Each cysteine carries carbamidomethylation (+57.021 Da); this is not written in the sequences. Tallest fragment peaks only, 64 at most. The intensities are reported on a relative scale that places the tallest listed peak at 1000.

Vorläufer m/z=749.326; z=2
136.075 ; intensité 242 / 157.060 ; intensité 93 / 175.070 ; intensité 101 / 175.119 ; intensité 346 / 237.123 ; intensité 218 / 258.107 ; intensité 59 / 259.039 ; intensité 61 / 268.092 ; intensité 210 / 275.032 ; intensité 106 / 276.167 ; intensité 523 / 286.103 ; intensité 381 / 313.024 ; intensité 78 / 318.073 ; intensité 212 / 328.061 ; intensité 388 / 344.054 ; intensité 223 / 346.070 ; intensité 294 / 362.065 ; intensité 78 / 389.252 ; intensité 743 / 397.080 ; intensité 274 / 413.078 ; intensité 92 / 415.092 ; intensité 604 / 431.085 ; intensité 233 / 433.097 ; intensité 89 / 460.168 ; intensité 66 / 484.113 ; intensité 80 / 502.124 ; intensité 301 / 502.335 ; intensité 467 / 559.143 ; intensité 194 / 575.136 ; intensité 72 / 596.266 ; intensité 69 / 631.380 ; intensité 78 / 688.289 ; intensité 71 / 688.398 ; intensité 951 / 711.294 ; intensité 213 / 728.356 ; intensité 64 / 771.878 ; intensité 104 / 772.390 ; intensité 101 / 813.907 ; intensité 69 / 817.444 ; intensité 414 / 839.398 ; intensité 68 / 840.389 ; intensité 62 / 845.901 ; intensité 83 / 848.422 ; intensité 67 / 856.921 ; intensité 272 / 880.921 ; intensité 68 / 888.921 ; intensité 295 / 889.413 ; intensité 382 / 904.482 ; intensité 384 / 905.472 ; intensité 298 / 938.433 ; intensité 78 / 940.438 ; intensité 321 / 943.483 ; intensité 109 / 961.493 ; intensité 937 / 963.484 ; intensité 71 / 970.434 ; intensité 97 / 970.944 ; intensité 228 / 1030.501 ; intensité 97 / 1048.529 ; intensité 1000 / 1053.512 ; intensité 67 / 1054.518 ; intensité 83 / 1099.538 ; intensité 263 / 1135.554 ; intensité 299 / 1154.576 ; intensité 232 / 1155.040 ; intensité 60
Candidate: CDSSSGSEGEILTR
Probability: 0.99
Not ruled out: none in contention
PTMs: only the fixed ones | Share of listed intensity explained: 43% | Bond coverage: 11 of 13 | Protein's organism: Homo sapiens | Measured neutral mass: 1496.637 Da
Peak identities:
1048.529,y10
688.398,y6
961.493,y9
389.252,y3
276.167,y2
502.335,y4
817.444,y7
904.482,y8
175.119,y1
1135.554,y11
943.483,y9-H2O
175.070,int SS
157.060,int SS-H2O
631.380,y5

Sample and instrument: Species sampled: Homo sapiens. Digestion enzyme: trypsin. Fragmentation used: HCD.